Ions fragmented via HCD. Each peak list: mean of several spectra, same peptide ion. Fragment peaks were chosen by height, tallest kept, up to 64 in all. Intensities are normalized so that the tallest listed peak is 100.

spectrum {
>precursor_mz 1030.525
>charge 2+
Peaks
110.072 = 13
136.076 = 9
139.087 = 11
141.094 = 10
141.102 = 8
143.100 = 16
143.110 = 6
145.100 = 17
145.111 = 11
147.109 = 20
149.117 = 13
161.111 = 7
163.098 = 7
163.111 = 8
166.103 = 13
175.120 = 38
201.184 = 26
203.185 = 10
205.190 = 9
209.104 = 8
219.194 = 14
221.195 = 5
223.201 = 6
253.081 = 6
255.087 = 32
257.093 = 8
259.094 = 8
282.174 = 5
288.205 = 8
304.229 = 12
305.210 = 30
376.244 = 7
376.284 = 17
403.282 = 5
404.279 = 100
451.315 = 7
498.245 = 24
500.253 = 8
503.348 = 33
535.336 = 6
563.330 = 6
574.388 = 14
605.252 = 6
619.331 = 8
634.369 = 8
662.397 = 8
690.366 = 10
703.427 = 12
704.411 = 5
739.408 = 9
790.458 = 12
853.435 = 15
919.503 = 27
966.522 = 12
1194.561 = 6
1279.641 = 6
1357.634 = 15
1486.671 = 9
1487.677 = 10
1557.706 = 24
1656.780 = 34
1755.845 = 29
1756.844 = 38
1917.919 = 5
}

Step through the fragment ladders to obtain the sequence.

The uncharged mass of the precursor at m/z 1030.525 (2+) is 2059.035 Da.

y ions read from the C-terminal end; the starting point is water plus a proton (19.018):
y1 175.120: +156.102 = R
y2 288.205: +113.085 = L/I
y(n) 662.397: +374.192 = a gap, left open
y(n) 790.458: +128.061 = Q
y(n) 919.503: +129.045 = E
y(n) 1194.561: +275.058 = a gap, left open
y(n) 1357.634: +163.073 = Y
y(n) 1486.671: +129.037 = E
y(n) 1557.706: +71.035 = A
y(n) 1656.780: +99.074 = V
Last y ion to whole peptide (MH+): 403.26 = V with the terminal +304.21

b series, read from the N-terminus, beginning at a proton (1.007):
b1 404.279: +403.272 = V with the terminal +304.21
b2 503.348: +99.069 = V
b3 574.388: +71.040 = A
b4 703.427: +129.039 = E

These steps get as far as [iTRAQ8plex]-VVAEY[gap 275.058]EQ[gap 374.192]LR, leaving the gaps open. L = Leu or Ile.

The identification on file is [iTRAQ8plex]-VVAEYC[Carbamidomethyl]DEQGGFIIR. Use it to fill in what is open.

- C[Carbamidomethyl]D: calculated 275.058, observed 275.058
- GGFI: calculated 374.195, observed 374.192
Whole peptide: calculated 2059.035 Da, measured 2059.035.

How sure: high, 99%
What each peak is: {"136.08": "immonium Y", "175.12": "y1", "288.21": "y2", "305.21": "cleaved tag", "376.28": "a1", "404.28": "b1", "503.35": "b2", "574.39": "b3", "662.40": "y6", "703.43": "b4", "790.46": "y7", "919.50": "y8", "1194.56": "y10", "1357.63": "y11", "1486.67": "y12", "1487.68": "y12 13C", "1557.71": "y13", "1656.78": "y14", "1755.85": "b13-17", "1756.84": "b13-17 13C"}